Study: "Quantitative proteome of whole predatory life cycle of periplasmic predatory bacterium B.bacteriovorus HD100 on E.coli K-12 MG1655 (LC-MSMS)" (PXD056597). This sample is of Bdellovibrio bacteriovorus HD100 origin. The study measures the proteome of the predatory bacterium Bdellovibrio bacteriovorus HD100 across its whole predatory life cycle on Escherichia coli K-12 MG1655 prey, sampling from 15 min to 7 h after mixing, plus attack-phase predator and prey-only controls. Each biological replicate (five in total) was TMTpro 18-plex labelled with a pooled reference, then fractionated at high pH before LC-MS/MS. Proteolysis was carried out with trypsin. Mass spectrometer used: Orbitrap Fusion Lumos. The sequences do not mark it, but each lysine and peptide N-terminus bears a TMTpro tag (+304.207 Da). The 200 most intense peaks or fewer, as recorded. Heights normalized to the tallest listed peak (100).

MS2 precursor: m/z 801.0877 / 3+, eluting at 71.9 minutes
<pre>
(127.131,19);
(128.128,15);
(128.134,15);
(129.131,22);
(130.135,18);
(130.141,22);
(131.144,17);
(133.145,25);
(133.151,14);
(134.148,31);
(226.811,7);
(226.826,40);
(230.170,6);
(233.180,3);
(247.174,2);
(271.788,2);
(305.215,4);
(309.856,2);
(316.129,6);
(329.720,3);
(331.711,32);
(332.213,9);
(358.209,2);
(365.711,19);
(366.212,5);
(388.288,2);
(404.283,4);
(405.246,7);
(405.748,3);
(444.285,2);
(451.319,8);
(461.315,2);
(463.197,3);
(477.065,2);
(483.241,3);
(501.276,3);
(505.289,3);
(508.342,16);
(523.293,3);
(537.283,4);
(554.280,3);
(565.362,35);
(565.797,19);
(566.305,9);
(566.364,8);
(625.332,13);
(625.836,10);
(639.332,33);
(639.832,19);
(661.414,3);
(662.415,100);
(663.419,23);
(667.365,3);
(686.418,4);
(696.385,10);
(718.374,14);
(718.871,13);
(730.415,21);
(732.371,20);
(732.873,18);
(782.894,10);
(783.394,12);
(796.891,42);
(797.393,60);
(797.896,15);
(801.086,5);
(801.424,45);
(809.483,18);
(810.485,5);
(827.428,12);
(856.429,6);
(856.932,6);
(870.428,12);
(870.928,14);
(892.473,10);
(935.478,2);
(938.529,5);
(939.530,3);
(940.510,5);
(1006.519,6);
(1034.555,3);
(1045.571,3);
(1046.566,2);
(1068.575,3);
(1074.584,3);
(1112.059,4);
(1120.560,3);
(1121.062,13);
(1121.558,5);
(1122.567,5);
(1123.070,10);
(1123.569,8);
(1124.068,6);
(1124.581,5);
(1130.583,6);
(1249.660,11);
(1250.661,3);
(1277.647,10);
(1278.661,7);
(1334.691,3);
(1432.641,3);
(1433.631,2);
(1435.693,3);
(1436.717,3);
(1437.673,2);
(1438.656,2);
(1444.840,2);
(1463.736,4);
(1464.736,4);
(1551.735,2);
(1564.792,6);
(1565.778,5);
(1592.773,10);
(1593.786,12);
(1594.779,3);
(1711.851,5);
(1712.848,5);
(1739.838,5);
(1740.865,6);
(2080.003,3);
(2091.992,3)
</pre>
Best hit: RGPDQSGAGFWEFPGGK (confidence 99%)
Modifications: only the fixed ones | Chemical formula: C97[13C]14H163N25[15N]4O30 | Theoretical neutral mass: 2400.2472 Da | Mass error: -2.5 ppm | Taxon: Bdellovibrio bacteriovorus | Precursor neutral mass: 2400.241 Da
Peak annotations: y(1)+ +K = 451.319, y(2)+ +G = 508.342, y(3)+ +G = 565.362, y(4)+ +P = 662.415, y(4)++ = 331.711, y(5)+ +F = 809.483, y(5)++ = 405.246, y(6)+ +E = 938.529, b(1)+ +R = 461.315, b(4)+ +GPD = 730.415, b(4)++ = 365.711, b(8)++ = 537.283, b(9)+ +G = 1130.583, b(9)++ = 565.797, b(10)+ +F = 1277.647, b(10)++ = 639.332, b(11)+ +W = 1463.736, b(11)++ = 732.371, b(12)+ +E = 1592.773, b(12)++ = 796.891, b(13)+ +F = 1739.838, b(13)++ = 870.428, a(10)+ = 1249.660, a(13)+ = 1711.851, precursor+++ = 801.086, int(WE) = 316.129, int(FWE) = 463.197, cleaved tag = 305.215, tag reporter = 127.131, tag reporter = 128.128, tag reporter = 128.134, tag reporter = 129.131, tag reporter = 130.135, tag reporter = 130.141, tag reporter = 131.144, tag reporter = 133.145, tag reporter = 133.151, tag reporter = 134.148, y(4)++ 13C = 332.213, b(4)++ 13C = 366.212, y(5)++ 13C = 405.748, y(3)+ 13C = 566.364, b(10)++ 13C = 639.832, y(4)+ 13C = 663.419, b(11)++ 13C = 732.873, b(12)++ 13C = 797.393, b(12)++ 13C2 = 797.896, y(5)+ 13C = 810.485, b(13)++ 13C = 870.928, y(6)+ 13C = 939.530, a(10)+ 13C = 1250.661, b(10)+ 13C = 1278.661, b(11)+ 13C = 1464.736, b(12)+ 13C = 1593.786, b(12)+ 13C2 = 1594.779, a(13)+ 13C = 1712.848
Probable co-eluting peptide: VEYMLQSQINPQLAGHGGR [z=3] - y(5)+ = 483.241, y(6)+ = 554.280, y(7)+ = 667.365, b(3)+ = 696.385, b(4)+ = 827.428, y(9)+ = 892.473, b(5)+ = 940.510, y(10)+ = 1006.519, b(6)+ = 1068.575, y(13)+ = 1334.691